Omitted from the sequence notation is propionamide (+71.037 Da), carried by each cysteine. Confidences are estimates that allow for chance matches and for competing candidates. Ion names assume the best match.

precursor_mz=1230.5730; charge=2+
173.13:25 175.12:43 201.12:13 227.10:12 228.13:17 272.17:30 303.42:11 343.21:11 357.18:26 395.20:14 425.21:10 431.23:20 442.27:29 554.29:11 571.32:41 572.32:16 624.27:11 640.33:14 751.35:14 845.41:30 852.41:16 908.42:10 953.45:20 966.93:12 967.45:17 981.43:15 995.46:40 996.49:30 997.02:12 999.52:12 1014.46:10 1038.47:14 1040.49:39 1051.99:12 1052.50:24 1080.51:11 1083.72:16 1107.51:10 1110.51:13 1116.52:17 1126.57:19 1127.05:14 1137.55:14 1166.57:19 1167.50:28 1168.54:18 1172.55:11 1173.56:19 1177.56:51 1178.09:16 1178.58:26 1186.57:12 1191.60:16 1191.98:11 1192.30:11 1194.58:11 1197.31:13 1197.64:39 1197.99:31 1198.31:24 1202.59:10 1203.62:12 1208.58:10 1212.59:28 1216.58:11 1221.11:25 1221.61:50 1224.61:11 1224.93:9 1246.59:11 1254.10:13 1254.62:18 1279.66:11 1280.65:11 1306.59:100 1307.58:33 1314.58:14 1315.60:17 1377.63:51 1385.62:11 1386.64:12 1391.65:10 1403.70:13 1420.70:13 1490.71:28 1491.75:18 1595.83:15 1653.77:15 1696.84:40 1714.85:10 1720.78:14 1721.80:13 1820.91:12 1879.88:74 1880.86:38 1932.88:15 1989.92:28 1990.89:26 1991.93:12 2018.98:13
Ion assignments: 175.12: y(1); 395.20: y(3); 624.27: y(5); 981.43: y(8); 1080.51: y(9); 1306.59: y(11); 1377.63: y(12); 1490.71: y(13); 1653.77: y(14); 1721.80: b(15); 1879.88: y(16); 1932.88: b(17)-18
Peptide call: TFCGTPEYLAPEVLEDNDYGR
Conf.: 0.90
Other candidates: n/a
Chemical formula: C108H158N26O38S; Mass error: +14.8 ppm; Intensity explained: 19%; Order not fixed by the main ion series: T1-T5, P6-E7, P11-E12, L14-E15, N17-D18, Y19-G20

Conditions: Sample origin: Homo sapiens. Cleaved with trypsin. Run on Q Exactive HF, fragmented with HCD.